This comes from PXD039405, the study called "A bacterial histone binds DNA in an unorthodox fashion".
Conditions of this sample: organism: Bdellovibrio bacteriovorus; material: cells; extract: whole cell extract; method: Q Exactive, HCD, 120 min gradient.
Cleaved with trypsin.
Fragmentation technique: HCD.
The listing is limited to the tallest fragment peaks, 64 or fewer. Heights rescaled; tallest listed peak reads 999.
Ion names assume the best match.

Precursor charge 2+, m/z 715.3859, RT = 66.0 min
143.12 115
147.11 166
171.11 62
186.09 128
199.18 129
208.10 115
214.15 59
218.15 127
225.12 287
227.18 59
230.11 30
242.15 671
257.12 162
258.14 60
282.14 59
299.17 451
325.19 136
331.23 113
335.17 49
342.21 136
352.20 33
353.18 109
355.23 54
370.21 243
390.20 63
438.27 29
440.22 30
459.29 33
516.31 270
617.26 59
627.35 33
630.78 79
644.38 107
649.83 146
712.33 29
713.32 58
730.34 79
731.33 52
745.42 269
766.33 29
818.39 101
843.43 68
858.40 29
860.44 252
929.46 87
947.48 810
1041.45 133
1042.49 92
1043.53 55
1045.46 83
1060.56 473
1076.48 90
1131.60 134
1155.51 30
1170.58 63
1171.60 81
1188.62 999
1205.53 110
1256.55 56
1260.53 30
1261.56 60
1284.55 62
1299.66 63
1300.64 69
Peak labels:
- 147.11: y1
- 186.09: internal QG
- 214.15: a2
- 218.15: y2
- 225.12: b2-NH3
- 230.11: internal TQ
- 242.15: b2
- 257.12: internal QGA
- 282.14: b3-NH3
- 299.17: b3
- 331.23: y3
- 342.21: a4
- 352.20: b4-H2O
- 353.18: b4-NH3
- 370.21: b4
- 459.29: y4
- 516.31: y5
- 649.83: y13-H2O²⁺
- 745.42: y7
- 843.43: y8-NH3
- 860.44: y8
- 929.46: y9-H2O
- 947.48: y9
- 1043.53: y10-NH3
- 1060.56: y10
- 1131.60: y11
- 1171.60: y12-NH3
- 1188.62: y12
- 1299.66: y13-NH3
Call: LQGALSDTQGQLAK (99%)
Modifications: none | Molecular formula: C60H104N18O22 | Theoretical neutral mass: 1428.7573 Da | Source protein: Microtubule binding protein (Bd1167, Q6MNS1) | Position in protein: 316-329